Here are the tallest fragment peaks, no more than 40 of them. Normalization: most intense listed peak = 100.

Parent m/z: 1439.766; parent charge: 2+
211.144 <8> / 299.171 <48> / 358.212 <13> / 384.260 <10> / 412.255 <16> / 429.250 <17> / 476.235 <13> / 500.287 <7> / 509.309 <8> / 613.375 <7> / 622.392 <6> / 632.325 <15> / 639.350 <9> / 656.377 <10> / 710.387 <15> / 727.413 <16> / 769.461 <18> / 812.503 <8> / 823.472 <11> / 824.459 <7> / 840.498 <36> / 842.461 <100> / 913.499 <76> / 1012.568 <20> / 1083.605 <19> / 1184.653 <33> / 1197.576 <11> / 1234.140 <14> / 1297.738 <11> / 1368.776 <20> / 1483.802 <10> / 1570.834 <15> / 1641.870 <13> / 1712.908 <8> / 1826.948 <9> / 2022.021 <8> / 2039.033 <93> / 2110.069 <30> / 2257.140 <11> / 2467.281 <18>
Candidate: ALNLPLFAPDNAASN[Deamidated]AITAVAPLGVEAEK
Confidence in the match: firm
Elemental formula: C129H208N32O42 | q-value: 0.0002 | Stretches of unproven order: A1-N3, P9-D10, P22-L23, G24-V25, E26-K29
What each peak is: 476.235 [y4+] | 632.325 [y6+] | 842.461 [y8+] | 913.499 [y9+] | 1012.568 [y10+] | 1083.605 [y11+] | 1184.653 [y12+] | 1297.738 [y13+] | 1368.776 [y14+] | 1483.802 [y15+] | 1570.834 [y16+] | 1641.870 [y17+] | 1712.908 [y18+] | 1826.948 [y19+] | 2039.033 [y21+] | 2110.069 [y22+] | 2257.140 [y23+] | 2467.281 [y25+] | 1234.140 [y25++] | 299.171 [b3+] | 412.255 [b4+] | 509.309 [b5+] | 622.392 [b6+] | 769.461 [b7+] | 840.498 [b8+] | 824.459 [y8-H2O+] | 2022.021 [y21-NH3+] | 823.472 [b8-NH3+] | 384.260 [a4+] | 812.503 [a8+] | 211.144 [int. LP] | 358.212 [int. PLF] | 429.250 [int. PLFA]

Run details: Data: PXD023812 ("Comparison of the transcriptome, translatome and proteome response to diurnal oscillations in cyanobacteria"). Sample organism: Synechocystis sp. PCC 6803 substr. GT-I. Bead-beating lysis in 8 M urea/TEAB, DTT/CAA reduction-alkylation, Lys-C then trypsin digestion, C18 Sep-Pak cleanup; nanoLC on 50 cm C18 column, 90 min gradient, Q Exactive HF data-dependent Top 8 acquisition. The sample: strain: PCC 6803 substrain GT-I; material: cells; medium: BG-11; setting: turbidostat photobioreactor, artificial day-night light regime, 7% CO2. The proteins underwent trypsin digestion. Acquired on Q Exactive HF with HCD.